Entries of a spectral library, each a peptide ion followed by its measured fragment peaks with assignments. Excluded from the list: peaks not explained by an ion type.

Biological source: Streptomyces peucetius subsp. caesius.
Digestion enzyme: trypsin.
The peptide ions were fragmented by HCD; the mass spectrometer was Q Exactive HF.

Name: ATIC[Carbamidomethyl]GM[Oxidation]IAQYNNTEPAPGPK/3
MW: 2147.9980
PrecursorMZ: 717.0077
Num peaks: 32
155.0819 8 b(2)-H2O+
169.0973 19 internal-PA
172.1081 25 internal-AQ-CO
173.0923 8 b(2)+
200.1030 23 internal-AQ
205.0641 7 internal-GM[Oxidation]
226.1552 9 y(2)-H2O+
244.1656 22 y(2)+
268.1658 28 b(3)-H2O+
292.1322 38 internal-QY
301.1884 12 y(3)+
318.1479 6 internal-GM[Oxidation]I
365.0946 20 internal-C[Carbamidomethyl]GM[Oxidation]
380.2315 8 y(4)-H2O+
398.2400 100 y(4)+
469.2784 6 y(5)+
478.1764 10 internal-IC[Carbamidomethyl]GM[Oxidation]
485.2179 7 b(5)-H2O+
566.3304 81 y(6)+
632.2534 9 b(6)-H2O+
650.2646 10 b(6)+
695.3723 15 y(7)+
745.3322 7 b(7)-H2O+
763.3563 6 b(7)+
796.4214 19 y(8)+
816.3720 6 b(8)-H2O+
893.4382 7 y(9)-NH3+
910.4591 13 y(9)+
1007.4777 7 y(10)-NH3+
1024.5088 13 y(10)+
1170.5441 9 y(11)-NH3+
1187.5646 6 y(11)+
Probability correct: 99%

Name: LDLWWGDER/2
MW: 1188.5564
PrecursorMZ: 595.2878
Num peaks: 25
84.0450 4 imm E-H2O
86.0970 100 imm L/I
102.0554 3 imm E
112.0871 2 imm R-NH3
158.0927 3 y(1)-NH3+
159.0918 51 imm W
175.1191 24 y(1)+
201.1235 17 a(2)+
229.1184 27 b(2)+
272.1764 9 internal-LW-CO
286.1516 4 y(2)-H2O+
287.1332 3 y(2)-NH3+
300.1728 7 internal-LW
304.1617 76 y(2)+
342.2029 11 b(3)+
415.1976 4 internal-DLW
419.1913 2 y(3)+
476.2100 25 y(4)+
500.2864 3 a(4)+
528.2782 5 b(4)+
645.2581 5 y(5)-NH3+
662.2895 66 y(5)+
848.3698 37 y(6)+
961.4500 12 y(7)+
1076.4733 6 y(8)+
Probability correct: 99%

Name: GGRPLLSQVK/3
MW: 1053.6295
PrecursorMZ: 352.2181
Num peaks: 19
84.0815 15 imm K-NH3
86.0971 100 imm L/I
101.0713 13 imm Q
112.0867 6 imm R-NH3
129.1027 29 y(1)-H2O+
130.0862 9 y(1)-NH3+
147.1133 24 y(1)+
216.0979 40 internal-SQ
228.1712 7 y(2)-H2O+
246.1821 28 y(2)+
271.1504 32 b(3)+
315.1669 7 internal-SQV
357.2168 7 y(3)-NH3+
368.2058 6 b(4)+
374.2455 6 y(3)+
453.2938 48 a(5)+
461.2726 44 y(4)+
481.2894 65 b(5)+
574.3559 14 y(5)+
Probability correct: 99%

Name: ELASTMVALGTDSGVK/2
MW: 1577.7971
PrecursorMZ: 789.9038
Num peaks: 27
129.1026 26 y(1)-H2O+
130.0867 10 y(1)-NH3+
141.0663 12 internal-AS-H2O
147.1131 16 y(1)+
159.0768 8 internal-AS
171.1131 7 internal-VA
185.1289 6 internal-LA
215.1392 80 a(2)+
225.1230 19 b(2)-H2O+
243.1343 46 b(2)+
296.1609 24 b(3)-H2O+
303.2032 8 y(3)+
314.1725 13 b(3)+
383.1906 9 b(4)-H2O+
390.2346 44 y(4)+
484.2412 9 b(5)-H2O+
505.2623 11 y(5)+
606.3096 14 y(6)+
615.2789 8 b(6)-H2O+
663.3321 77 y(7)+
776.4157 45 y(8)+
847.4542 100 y(9)+
946.5197 71 y(10)+
1077.5609 32 y(11)+
1178.6113 21 y(12)+
1265.6385 29 y(13)+
1336.6766 16 y(14)+
Probability correct: 90%